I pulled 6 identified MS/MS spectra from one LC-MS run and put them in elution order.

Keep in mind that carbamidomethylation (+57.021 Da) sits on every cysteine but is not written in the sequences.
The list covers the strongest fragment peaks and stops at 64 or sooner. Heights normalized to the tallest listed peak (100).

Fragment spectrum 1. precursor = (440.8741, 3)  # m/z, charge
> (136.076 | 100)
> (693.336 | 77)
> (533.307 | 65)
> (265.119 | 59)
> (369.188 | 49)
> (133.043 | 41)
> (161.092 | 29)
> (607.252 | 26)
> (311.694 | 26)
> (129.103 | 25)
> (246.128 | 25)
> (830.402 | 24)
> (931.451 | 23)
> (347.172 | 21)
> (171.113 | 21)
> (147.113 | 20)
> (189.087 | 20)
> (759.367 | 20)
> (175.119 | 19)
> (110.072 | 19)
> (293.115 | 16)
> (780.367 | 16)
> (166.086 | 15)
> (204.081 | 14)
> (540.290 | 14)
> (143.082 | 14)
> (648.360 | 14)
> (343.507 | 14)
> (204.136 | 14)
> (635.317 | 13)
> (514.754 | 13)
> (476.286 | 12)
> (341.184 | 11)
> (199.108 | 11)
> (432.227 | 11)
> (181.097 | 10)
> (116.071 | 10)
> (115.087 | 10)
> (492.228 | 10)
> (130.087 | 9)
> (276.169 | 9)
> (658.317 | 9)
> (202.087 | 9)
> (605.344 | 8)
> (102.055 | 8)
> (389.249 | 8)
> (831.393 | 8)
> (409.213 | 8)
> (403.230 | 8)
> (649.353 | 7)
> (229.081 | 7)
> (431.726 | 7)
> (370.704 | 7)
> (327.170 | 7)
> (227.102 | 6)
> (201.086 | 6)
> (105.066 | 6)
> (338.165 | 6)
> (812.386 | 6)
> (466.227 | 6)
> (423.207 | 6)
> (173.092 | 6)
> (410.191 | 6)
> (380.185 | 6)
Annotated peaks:
y1+ +K	147.113
y6+	658.317
y7+ +T	759.367
y7++	380.185
y8+ +A	830.402
y9+ +T	931.451
y9++	466.227
y10++ +P	514.754
y10+++	343.507
b2+ +YE	293.115
y1-H2O+	129.103
y1-NH3+	130.087
y2-NH3++	116.071
y8-H2O+	812.386
a2+	265.119
immonium E	102.055
immonium H	110.072
immonium Y	136.076
Possible identities:
#1 YEPTATSEHGTK (99%)
Matched intensity: 34%

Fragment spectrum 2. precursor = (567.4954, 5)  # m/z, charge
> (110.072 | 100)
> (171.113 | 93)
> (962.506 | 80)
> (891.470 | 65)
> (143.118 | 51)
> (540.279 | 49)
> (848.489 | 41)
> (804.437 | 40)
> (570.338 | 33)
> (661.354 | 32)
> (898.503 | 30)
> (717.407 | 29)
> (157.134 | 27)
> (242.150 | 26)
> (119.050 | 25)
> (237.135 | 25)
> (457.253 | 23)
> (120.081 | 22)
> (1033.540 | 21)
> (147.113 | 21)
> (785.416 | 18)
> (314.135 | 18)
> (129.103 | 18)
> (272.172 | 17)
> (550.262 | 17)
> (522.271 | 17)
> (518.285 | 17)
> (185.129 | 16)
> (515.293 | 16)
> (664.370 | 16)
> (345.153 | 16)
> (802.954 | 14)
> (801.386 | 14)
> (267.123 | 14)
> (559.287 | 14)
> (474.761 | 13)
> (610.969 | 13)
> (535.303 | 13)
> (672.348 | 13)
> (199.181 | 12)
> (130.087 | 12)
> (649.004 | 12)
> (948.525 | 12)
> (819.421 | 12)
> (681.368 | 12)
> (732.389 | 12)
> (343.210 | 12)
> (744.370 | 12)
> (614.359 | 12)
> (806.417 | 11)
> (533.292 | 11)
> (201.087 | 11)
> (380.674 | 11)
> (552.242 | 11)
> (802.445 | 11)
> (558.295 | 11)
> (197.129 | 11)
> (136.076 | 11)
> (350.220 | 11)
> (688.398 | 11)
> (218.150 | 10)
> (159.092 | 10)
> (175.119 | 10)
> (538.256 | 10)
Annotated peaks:
y1+ +K	147.113
y2+ +A	218.150
y5+ +DSL	533.292
y7+ +GA	661.354
y8+ +A	732.389
y9+ +S	819.421
y16++	802.445
y16+++	535.303
b5+	552.242
b6++ +H	345.153
b7++ +A	380.674
b16+++	610.969
b18+++ +IA	672.348
y1-H2O+	129.103
y1-NH3+	130.087
b10-H2O++	538.256
immonium H	110.072
immonium F	120.081
y16++ isotope	802.954
Possible identities:
#1 HDEAVHAVSFHPHRPLIASAGADSLAK (90%)
Matched intensity: 26%

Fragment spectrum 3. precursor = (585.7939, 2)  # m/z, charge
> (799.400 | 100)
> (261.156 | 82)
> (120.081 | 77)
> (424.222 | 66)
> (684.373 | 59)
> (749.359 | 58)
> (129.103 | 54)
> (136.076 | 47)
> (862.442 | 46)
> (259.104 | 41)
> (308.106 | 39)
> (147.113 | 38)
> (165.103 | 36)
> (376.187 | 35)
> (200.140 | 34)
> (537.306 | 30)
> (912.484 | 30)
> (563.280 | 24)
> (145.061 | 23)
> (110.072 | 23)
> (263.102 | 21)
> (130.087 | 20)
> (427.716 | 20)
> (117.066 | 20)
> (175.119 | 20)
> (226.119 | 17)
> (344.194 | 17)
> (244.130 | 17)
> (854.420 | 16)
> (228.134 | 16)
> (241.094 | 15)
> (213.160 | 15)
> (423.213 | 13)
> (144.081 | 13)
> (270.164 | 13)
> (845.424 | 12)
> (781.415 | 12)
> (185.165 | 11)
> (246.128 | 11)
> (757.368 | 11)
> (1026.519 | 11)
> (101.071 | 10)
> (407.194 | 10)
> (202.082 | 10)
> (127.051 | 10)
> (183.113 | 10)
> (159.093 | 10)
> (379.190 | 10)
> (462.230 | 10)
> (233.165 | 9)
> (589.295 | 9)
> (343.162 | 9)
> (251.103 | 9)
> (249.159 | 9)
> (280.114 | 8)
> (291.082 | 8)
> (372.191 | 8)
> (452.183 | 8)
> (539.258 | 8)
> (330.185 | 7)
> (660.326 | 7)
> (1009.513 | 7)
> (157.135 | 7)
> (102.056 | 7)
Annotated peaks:
y1+ +K	147.113
y2+ +N	261.156
y3+ +Y	424.222
y4+ +L	537.306
y5+ +F	684.373
y6+ +D	799.400
y7+ +L	912.484
y8+ +N	1026.519
b2+ +GS	145.061
b3+ +N	259.104
b4+ +L	372.191
y1-H2O+	129.103
y1-NH3+	130.087
y2-NH3+	244.130
y3-NH3+	407.194
b2-H2O+	127.051
b3-H2O+	241.094
a2+	117.066
a4+	344.194
internal NL-CO	200.140
internal SN	202.082
internal NL	228.134
internal DF	263.102
internal NLD	343.162
internal LDF	376.187
immonium F	120.081
immonium Y	136.076
Possible identities:
#1 GSNLDFLYNK (99%)
Matched intensity: 62%

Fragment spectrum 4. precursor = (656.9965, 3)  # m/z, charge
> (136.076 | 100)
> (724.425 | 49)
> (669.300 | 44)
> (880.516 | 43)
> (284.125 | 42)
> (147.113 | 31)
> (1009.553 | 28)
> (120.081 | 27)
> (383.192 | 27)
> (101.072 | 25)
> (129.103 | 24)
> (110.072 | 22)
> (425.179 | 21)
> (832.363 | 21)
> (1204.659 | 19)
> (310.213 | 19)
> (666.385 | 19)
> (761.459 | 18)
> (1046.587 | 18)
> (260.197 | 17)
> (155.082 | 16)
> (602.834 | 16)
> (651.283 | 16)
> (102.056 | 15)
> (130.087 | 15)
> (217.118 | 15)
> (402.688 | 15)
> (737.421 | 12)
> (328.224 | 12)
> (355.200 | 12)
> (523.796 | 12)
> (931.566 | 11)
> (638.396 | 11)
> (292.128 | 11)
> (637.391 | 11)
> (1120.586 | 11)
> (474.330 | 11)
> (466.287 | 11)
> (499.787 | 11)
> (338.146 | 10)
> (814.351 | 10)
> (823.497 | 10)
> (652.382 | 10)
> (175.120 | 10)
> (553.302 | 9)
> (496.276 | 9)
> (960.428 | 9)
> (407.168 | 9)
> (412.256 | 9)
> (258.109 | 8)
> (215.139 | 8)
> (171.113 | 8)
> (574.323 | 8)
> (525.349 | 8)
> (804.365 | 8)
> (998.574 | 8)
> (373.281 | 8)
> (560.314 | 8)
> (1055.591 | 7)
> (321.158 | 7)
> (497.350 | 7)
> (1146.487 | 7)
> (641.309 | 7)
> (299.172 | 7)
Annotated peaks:
y1+ +K	147.113
y2+ +L	260.197
y3+ +L	373.281
y4+ +T	474.330
y5+ +Y	637.391
y6+ +S	724.425
y7+ +V	823.497
y8+ +G	880.516
y9+ +E	1009.553
b3+ +EAH	338.146
b4+ +S	425.179
b6+ +PF	669.300
b7+ +Y	832.363
b8+ +Q	960.428
b10+ +EG	1146.487
y1-H2O+	129.103
y1-NH3+	130.087
y9-H2O++	496.276
y10-NH3+	1120.586
b4-H2O+	407.168
b7-H2O+	814.351
a1+	102.056
a6+	641.309
a7+	804.365
internal TL	215.139
internal QE	258.109
internal YQ	292.128
internal TLL-H2O	310.213
internal TLL	328.224
immonium Q	101.072
immonium H	110.072
immonium F	120.081
immonium Y	136.076
Possible identities:
#1 EAHSPFYQEGVSYTLLK (99%)
Matched intensity: 62%

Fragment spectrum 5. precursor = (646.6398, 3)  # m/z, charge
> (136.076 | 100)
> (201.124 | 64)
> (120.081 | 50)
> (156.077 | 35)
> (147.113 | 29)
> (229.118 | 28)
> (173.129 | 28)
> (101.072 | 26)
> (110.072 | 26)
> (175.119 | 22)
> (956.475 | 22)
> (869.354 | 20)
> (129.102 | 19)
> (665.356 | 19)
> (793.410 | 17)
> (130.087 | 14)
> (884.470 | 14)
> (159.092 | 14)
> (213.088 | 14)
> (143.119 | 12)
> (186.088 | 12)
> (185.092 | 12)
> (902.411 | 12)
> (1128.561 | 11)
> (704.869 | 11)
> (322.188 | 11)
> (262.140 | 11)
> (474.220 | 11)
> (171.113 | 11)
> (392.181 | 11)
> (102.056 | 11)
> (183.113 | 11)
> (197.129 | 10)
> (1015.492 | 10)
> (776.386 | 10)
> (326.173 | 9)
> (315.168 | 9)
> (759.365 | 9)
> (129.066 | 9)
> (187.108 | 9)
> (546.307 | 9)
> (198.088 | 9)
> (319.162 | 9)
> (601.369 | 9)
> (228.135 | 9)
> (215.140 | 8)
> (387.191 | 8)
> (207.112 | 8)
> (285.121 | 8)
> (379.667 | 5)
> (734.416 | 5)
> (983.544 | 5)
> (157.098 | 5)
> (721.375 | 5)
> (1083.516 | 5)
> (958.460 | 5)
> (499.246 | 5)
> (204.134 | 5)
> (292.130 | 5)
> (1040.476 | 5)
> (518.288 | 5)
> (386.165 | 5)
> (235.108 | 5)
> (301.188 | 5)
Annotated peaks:
y1+ +K	147.113
y4+ +LEE	518.288
y5+ +F	665.356
y6+ +Q	793.410
y7+ +Y	956.475
b8+	869.354
y1-H2O+	129.102
y1-NH3+	130.087
y3-H2O+	387.191
y6-NH3+	776.386
immonium Q	101.072
immonium E	102.056
immonium H	110.072
immonium F	120.081
immonium Y	136.076
Possible identities:
#1 GNHM[Oxidation]DLGQLYQFLEEK (90%)
Matched intensity: 40%

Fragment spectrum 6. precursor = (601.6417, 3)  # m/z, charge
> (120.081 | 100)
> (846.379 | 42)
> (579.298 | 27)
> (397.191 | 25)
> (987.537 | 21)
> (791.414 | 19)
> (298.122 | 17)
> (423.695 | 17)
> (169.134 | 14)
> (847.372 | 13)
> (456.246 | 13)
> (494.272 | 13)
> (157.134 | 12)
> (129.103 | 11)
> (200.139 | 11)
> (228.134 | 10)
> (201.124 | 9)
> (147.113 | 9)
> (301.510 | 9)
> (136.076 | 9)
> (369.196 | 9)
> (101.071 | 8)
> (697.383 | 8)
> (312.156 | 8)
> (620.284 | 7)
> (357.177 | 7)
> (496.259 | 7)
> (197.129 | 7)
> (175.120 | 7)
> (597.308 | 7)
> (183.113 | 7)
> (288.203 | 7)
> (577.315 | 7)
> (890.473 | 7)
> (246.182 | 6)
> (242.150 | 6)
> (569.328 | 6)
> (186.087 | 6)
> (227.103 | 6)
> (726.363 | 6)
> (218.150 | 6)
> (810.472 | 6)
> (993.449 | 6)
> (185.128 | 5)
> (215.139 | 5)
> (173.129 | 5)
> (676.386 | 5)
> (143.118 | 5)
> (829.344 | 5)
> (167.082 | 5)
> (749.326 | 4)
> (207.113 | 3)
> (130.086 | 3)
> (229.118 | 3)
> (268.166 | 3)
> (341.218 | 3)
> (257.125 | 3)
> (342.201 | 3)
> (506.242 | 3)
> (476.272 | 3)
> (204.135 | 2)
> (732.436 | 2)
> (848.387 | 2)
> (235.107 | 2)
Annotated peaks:
y1+ +K	147.113
y2+ +G	204.135
y5+ +GNM	506.242
y6+ +N	620.284
y7+ +E	749.326
y8+ +P	846.379
y8++	423.695
y9+ +F	993.449
b2+ +NL	228.134
b3+ +E	357.177
b4+ +V	456.246
b5+ +I	569.328
b6+ +Q	697.383
b7+ +L	810.472
y1-H2O+	129.103
y1-NH3+	130.086
y8-NH3+	829.344
a2+	200.139
internal EV-CO	201.124
internal PE	227.103
internal EV	229.118
internal IQ	242.150
internal VIQ	341.218
internal LEV	342.201
immonium Q	101.071
immonium F	120.081
Possible identities:
#1 NLEVIQLFPENGNMGK (99%)
Matched intensity: 49%

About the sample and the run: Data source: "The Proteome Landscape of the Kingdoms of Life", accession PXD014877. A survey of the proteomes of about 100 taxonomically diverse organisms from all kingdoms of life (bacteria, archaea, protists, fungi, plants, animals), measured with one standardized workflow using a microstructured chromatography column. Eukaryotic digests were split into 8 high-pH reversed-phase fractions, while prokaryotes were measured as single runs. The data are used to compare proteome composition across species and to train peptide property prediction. Digestion was done with trypsin. MS/MS on Q Exactive, fragmentation by HCD.